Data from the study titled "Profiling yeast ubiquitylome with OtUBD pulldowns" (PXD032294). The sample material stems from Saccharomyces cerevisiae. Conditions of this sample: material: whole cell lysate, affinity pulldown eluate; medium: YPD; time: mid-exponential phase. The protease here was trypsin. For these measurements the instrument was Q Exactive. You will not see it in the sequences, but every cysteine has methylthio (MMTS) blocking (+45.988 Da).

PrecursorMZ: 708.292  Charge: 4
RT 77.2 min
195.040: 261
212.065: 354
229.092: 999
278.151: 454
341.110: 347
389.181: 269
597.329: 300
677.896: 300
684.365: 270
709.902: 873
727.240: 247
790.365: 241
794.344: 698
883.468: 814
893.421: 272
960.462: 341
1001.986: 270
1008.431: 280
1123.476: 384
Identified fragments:
y2	278.151
y6	794.344
y7	893.421
y8	1008.431
y9	1123.476
b2	229.092
y3-H2O	389.181
b2-NH3	212.065
b3-NH3	341.110
Best hit: NNEGSSNMNM(+15.99)NRNDLDDVSHYEMK - toss-up; NNEGSSNM(+15.99)NMNRNDLDDVSHYEMK - toss-up
The peaks do not settle the modification site.
Source protein: High-affinity glutamine permease (GNP1, P48813)
Protein positions: 11-34